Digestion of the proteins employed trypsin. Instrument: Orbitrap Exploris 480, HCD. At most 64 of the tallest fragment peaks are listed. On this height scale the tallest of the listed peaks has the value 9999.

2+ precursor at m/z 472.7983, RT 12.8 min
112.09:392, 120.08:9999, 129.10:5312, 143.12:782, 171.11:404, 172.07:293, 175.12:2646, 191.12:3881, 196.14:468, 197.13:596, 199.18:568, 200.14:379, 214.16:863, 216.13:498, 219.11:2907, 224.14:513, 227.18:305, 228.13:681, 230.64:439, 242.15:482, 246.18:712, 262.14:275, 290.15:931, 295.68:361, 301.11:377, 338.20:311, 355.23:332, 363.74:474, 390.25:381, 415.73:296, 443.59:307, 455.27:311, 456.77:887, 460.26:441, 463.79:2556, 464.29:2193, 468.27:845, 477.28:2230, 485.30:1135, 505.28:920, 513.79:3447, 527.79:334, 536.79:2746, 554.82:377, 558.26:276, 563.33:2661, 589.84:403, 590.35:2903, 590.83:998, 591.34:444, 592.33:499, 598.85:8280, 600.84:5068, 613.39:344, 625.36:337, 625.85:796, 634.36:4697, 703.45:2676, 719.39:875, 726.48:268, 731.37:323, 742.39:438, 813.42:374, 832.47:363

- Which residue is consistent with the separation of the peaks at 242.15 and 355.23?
  Observed difference: 113.08. Matching residue: leucine or isoleucine (L/I). Residue mass: 113.08.

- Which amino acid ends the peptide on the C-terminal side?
  That is arginine (R).

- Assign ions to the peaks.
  {"y1 +R": 175.12, "y3 +SK": 390.25, "y4 +S": 477.28, "y5++ +L": 295.68, "y6 +L": 703.45, "b2 +QL": 242.15, "b3 +L": 355.23, "b2-H2O": 224.14, "b3-NH3": 338.20, "b6-NH3": 625.36, "a2": 214.16, "precursor-H2O++": 463.79, "precursor-NH3++": 464.29, "Imm-R-NH3": 112.09}

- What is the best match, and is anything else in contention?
  QLLLSSKR (99%)

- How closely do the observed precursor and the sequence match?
  Computed m/z 472.7980, giving +0.6 ppm error.

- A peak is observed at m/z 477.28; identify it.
  That's y4 at m/z 477.28, in other words the last 4 residues (SSKR), charge 1+.